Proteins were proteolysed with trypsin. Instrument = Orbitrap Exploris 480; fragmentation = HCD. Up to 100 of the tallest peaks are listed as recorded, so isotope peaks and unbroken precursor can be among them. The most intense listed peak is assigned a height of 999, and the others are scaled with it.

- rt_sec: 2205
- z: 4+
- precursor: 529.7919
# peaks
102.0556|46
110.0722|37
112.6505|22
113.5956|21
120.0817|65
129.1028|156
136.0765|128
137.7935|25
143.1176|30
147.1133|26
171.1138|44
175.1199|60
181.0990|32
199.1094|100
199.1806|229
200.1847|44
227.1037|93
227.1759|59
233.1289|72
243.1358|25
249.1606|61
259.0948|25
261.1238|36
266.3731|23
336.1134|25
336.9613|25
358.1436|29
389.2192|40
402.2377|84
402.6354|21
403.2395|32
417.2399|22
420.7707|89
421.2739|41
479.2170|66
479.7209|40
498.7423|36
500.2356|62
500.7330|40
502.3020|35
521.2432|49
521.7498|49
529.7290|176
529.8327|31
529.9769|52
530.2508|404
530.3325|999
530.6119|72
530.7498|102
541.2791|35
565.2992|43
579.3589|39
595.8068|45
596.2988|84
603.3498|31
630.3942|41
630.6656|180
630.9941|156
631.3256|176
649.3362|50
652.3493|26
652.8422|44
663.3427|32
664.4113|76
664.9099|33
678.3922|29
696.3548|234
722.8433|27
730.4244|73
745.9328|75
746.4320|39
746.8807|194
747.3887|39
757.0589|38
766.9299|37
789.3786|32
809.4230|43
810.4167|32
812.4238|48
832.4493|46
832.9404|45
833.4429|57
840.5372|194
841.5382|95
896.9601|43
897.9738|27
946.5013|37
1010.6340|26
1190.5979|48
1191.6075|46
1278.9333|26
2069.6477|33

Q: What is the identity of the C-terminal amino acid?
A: Lysine (K)

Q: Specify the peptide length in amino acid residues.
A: A total of 18 residues.

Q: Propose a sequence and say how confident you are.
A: LLPEMTKLPFHMLYPTGK - high

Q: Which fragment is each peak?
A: 102.0556 = Imm-E, 110.0722 = Imm-H, 120.0817 = Imm-F, 129.1028 = y1-18, 136.0765 = Imm-Y, 147.1133 = y1, 199.1806 = a2, 200.1847 = a2 M+1, 227.1759 = b2, 358.1436 = int PEM, 402.2377 = y4, 403.2395 = y4 M+1, 565.2992 = y5, 595.8068 = y10^2, 630.6656 = y16^3, 630.9941 = y16^3 M+1, 631.3256 = y16^3 M+2, 652.3493 = y11^2, 678.3922 = y6, 766.9299 = y13^2, 789.3786 = int PFHMLY, 809.4230 = y7, 832.4493 = y14^2, 896.9601 = y15^2, 946.5013 = y8, 1190.5979 = y10, 1191.6075 = y10 M+1

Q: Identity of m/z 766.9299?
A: The m/z 766.9299 peak is y13^2, meaning the last 13 residues (TKLPFHMLYPTGK), charge 2+.

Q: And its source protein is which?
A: Quinate 5-dehydrogenase (SAMN02745219_02477, A0A1M6J0P5, Desulfofundulus thermosubterraneus), residues 169 to 186.

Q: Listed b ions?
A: b2.